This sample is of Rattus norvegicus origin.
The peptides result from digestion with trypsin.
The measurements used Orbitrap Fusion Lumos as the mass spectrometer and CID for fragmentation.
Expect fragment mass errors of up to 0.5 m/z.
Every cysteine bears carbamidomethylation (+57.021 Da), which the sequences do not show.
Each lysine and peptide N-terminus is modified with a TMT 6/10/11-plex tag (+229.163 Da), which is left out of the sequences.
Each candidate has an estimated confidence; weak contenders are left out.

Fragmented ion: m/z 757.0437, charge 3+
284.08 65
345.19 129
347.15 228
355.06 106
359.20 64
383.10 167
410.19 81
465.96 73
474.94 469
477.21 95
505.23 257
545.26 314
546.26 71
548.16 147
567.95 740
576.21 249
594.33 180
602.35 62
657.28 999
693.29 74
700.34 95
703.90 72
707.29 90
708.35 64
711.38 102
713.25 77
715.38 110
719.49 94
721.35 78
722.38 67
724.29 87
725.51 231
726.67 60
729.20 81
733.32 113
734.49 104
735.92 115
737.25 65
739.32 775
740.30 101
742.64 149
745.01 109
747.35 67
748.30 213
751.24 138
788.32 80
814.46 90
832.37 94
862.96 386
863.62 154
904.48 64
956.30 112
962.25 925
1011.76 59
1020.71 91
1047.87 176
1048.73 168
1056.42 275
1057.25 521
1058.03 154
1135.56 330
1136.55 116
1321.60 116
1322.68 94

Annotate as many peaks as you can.
| m/z | ion |
|---|---|
| 347.15 | y_3 |
| 410.19 | y_5++ |
| 474.94 | y_6++ |
| 567.95 | y_8++ |
| 719.49 | y_11++ |
| 862.96 | y_14++ |
| 956.30 | y_16++ |
| 359.20 | b_1 |
| 545.26 | b_3 |
| 733.32 | b_5 |
| 832.37 | b_6 |
| 1135.56 | b_9 |
| 1321.60 | b_11 |
| 904.48 | b_13++ |
| 962.25 | b_14++ |
| 1047.87 | b_16++ |
| 715.38 | b_5-H2O |
| 814.46 | b_6-H2O |
| 751.24 | precursor-H2O+++ |
| 546.26 | b_3 M+1 |
| 1136.55 | b_9 M+1 |
| 1322.68 | b_11 M+1 |

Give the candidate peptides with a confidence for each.
EADSTVSTDADEKDTAR
Estimated probability: 99%

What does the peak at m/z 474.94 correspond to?
m/z 474.94 is assigned as y_6++, that is, the last 6 residues (EKDTAR), charge 2+.

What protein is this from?
Splicing regulatory glutamine/lysine-rich protein 1 (Srek1, Q9JKL7), residues 451 to 467.

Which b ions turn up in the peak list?
b1, b3, b5, b6, b9, b11, b13, b14 and b16.

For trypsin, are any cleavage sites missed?
1 altogether: after K13.